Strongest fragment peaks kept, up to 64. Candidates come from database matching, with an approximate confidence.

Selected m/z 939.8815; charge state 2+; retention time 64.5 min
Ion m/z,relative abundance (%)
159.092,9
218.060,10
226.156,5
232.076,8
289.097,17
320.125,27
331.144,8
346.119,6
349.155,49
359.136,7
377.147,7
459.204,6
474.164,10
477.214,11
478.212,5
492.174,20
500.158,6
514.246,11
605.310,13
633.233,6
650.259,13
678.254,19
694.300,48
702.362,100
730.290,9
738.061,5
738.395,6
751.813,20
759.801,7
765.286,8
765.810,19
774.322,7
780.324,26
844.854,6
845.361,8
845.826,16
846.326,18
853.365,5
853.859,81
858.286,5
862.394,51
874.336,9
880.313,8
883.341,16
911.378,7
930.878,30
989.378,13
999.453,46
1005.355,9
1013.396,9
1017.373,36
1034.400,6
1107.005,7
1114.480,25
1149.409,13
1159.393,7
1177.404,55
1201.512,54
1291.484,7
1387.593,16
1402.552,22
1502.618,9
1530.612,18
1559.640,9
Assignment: GDFGDWSDHC[+57.0215]PKGAC[+57.0215]GL
Certainty: 99%
Modifications: carbamidomethylation on C10 and carbamidomethylation on C15 | Monoisotopic mass: 1877.7461 Da | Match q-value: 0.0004 | Protein: Vitelline membrane outer layer protein 1 homolog (VMO1, Q7Z5L0) | Position in protein: 160-176 | Species: Homo sapiens | Measured neutral mass: 1877.748 Da
Fragment annotation: imm W (159.092) | int. C[+57.0215]G (218.060) | int. PK (226.156) | int. AC[+57.0215] (232.076) | int. GAC[+57.0215] (289.097) | b3 (320.125) | y3-H2O (331.144) | int. GAC[+57.0215]G (346.119) | y3 (349.155) | b4-H2O (359.136) | b4 (377.147) | b5-H2O (474.164) | y5 (477.214) | b5 (492.174) | int. SDHC[+57.0215] (500.158) | int. PKGAC[+57.0215] (514.246) | y6 (605.310) | a6 (650.259) | b6 (678.254) | y12^2 (694.300) | y7 (702.362) | b13^2 (730.290) | y13^2 (751.813) | b7 (765.286) | b14^2 (765.810) | y14^2 (780.324) | y15-H2O^2 (844.854) | y8-NH3 (845.361) | b15^2 (845.826) | b15^2 iso1 (846.326) | y15^2 (853.859) | y8 (862.394) | b16^2 (874.336) | b8 (880.313) | y16^2 (911.378) | parent-H2O^2 (930.878) | a9 (989.378) | y9 (999.453) | b9 (1017.373) | y10 (1114.480) | a10 (1149.409) | b10-H2O (1159.393) | b10 (1177.404) | y11 (1201.512) | y12 (1387.593) | b12 (1402.552) | y13 (1502.618) | b14 (1530.612) | y14 (1559.640)

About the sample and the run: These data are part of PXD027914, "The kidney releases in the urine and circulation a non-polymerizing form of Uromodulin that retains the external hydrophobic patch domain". Sample from Homo sapiens. Conditions of this sample: method: Orbitrap Fusion Lumos, chymotrypsin digest, EThcD. Peptides were produced with chymotrypsin as the protease. Peptides were fragmented with HCD.